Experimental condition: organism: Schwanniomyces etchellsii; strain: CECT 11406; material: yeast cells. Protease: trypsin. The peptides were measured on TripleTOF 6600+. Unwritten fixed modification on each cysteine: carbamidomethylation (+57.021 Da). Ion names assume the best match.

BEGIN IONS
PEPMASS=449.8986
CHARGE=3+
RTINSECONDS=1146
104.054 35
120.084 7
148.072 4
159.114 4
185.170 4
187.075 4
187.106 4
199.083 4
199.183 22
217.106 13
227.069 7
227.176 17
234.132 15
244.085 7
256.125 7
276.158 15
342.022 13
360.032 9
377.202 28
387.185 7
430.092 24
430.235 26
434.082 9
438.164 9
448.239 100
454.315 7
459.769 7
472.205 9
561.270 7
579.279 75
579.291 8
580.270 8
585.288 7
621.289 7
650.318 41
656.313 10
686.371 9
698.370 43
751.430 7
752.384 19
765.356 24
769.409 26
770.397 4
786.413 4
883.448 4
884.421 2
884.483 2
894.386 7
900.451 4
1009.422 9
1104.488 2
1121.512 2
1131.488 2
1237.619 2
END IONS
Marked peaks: y2 +EK at 276.158; y3 +T at 377.202; y4 +A at 448.239; y5 +M at 579.279; y6 +A at 650.318; y7 +D at 765.356; y8 +E at 894.386; y10 +LN at 1121.512; y10^2 at 561.270; b2 +LL at 227.176; b6 at 698.370; b7 +A at 769.409; b8 +M at 900.451; y4-18 at 430.235; y10-17 at 1104.488; b7-17 at 752.384; a2 at 199.183; internal-LNED at 472.205; imm(M) at 104.054
Proposed peptide: LLLNEDAMATEK (prob. 99%)
PTMs: none; Precursor neutral mass: 1346.674 Da; Stretches of unproven order: L3-N4, E11-K12